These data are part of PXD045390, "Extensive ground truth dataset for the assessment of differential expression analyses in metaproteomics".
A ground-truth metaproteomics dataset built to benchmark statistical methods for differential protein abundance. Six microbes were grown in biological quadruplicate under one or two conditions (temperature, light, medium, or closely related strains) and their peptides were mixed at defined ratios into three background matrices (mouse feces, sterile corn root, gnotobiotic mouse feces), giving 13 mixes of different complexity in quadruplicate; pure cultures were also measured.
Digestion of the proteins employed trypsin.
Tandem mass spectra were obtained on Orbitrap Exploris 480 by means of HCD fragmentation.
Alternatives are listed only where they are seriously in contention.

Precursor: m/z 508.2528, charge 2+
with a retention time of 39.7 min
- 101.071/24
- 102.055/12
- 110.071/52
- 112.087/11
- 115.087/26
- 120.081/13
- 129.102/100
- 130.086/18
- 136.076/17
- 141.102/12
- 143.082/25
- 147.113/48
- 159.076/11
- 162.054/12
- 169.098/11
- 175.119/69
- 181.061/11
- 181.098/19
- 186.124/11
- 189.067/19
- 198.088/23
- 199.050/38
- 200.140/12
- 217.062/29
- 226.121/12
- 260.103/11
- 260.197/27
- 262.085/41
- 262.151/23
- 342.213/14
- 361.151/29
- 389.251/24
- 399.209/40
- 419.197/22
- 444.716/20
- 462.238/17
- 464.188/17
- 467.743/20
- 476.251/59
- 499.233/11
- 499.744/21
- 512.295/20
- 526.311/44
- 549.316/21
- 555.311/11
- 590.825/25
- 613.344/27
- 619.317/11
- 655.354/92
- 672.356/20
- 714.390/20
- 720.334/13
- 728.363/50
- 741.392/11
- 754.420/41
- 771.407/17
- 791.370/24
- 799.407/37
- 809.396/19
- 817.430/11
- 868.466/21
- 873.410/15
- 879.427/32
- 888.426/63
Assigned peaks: 175.119 = y1 +R; 389.251 = y3 +TL; 526.311 = y4 +H; 655.354 = y5 +E; 754.420 = y6 +V; 868.466 = y7 +N; 262.085 = b2 +M[Oxidation]N; 361.151 = b3 +V; 198.088 = b2-CH4SO; 476.251 = precursor-CH4SO²⁺; 499.744 = precursor-NH3²⁺; 102.055 = imm E; 110.071 = imm H; 112.087 = imm R-NH3
Match: M[Oxidation]NVEHTLR, probability 0.99
Theoretical neutral mass: 1014.4917 Da | Mass error: -0.6 ppm | Cleavages seen: 6 of 7 | Observed mass: 1014.491 Da | Order not fixed by the main ion series: T6-L7